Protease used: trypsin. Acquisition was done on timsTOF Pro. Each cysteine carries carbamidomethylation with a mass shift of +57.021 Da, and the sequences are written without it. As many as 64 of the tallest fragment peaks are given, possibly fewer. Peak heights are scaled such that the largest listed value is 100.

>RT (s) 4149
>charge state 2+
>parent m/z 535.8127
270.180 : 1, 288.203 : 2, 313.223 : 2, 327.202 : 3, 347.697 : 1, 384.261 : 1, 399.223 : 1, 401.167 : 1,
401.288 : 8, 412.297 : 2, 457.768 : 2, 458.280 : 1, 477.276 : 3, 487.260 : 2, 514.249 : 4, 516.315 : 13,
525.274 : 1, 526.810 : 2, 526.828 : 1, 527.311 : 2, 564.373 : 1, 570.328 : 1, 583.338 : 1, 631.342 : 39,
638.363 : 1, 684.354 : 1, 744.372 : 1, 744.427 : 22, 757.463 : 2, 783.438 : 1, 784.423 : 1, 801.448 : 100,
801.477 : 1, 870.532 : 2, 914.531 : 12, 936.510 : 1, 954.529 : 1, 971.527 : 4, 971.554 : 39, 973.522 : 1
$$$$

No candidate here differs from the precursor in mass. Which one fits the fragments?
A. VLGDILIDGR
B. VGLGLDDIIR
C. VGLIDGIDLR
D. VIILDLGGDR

Answer: B

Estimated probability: 0.99
Peak annotations:
ion	m/z
y2	288.203
y3	401.288
y4	516.315
y5	631.342
y6	744.427
y7	801.448
y8	914.531
y8^2+	457.768
y9	971.554
b3	270.180
b4	327.202
y3-17	384.261
y7-17	784.423
y9-17	954.529
y9-18^2+	477.276
precursor-18^2+	526.810
internal LGLD	399.223
internal GLDD	401.167
precursor-18^2+ M+1	527.311